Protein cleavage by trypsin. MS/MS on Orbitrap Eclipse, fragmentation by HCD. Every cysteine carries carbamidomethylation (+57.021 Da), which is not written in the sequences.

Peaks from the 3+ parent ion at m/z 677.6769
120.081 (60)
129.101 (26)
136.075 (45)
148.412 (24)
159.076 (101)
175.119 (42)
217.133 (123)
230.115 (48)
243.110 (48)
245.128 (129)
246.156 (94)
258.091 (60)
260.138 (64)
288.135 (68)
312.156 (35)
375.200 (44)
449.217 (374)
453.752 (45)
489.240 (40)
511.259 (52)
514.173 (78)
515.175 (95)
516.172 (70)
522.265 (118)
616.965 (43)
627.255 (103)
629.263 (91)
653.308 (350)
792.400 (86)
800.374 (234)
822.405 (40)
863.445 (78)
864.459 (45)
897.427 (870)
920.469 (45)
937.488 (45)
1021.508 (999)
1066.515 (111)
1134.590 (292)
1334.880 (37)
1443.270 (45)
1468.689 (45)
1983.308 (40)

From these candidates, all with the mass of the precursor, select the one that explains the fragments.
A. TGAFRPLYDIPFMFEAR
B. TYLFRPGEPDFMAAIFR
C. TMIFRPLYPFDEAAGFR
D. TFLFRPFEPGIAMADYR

Answer: A

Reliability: confident, 99%
Fragment annotation:
175.119	y1
246.156	y2
375.200	y3
522.265	y4
653.308	y5
800.374	y6
897.427	y7
449.217	y7(2+)
159.076	b2
230.115	b3
1021.508	b9
511.259	b9(2+)
1134.590	b10
217.133	internal PF-CO
245.128	internal PF
120.081	immonium F
136.075	immonium Y